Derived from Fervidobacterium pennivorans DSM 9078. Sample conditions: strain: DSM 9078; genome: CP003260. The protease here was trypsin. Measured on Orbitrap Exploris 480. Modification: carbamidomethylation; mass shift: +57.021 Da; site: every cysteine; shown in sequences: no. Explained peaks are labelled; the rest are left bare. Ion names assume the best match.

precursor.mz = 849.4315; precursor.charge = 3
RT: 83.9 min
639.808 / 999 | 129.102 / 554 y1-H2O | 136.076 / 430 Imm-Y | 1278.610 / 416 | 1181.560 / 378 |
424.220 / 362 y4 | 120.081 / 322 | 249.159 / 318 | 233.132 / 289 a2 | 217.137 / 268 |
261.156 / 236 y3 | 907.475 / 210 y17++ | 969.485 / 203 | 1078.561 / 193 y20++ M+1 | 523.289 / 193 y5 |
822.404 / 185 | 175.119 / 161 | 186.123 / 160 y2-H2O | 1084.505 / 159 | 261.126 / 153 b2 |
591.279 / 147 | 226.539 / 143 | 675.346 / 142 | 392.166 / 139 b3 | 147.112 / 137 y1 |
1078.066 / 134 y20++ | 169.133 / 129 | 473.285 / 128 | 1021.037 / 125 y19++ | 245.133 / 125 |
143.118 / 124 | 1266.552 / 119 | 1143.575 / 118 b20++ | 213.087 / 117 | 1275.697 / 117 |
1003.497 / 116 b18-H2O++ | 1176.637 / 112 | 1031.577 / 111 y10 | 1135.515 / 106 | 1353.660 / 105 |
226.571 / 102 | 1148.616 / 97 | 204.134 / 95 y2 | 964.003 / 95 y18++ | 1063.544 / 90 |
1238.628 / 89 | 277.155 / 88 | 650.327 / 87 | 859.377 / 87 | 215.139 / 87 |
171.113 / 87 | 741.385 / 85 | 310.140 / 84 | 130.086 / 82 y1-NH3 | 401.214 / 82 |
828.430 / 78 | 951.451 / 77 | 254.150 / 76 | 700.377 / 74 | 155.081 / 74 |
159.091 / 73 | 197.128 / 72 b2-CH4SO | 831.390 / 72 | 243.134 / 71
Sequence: M[Oxidation]LMNNLDPEVARDPANLIVYGGK
Reliability: moderate
Next best: MLM[Oxidation]NNLDPEVARDPANLIVYGGK, very low
The doubt is over which residue is modified.
Protein: Urocanate hydratase (hutU, H9UEG2)
Probably mixed in: YIGSGKWDGNGMPPDFFSDINAR (3+), giving 175.119 -> y1 | 277.155 -> b2 | 473.285 -> y4 | 822.404 -> y7 | 1084.505 -> y9 | 1135.515 -> b11 | 1181.560 -> y10 | 1266.552 -> b12 | 1278.610 -> y11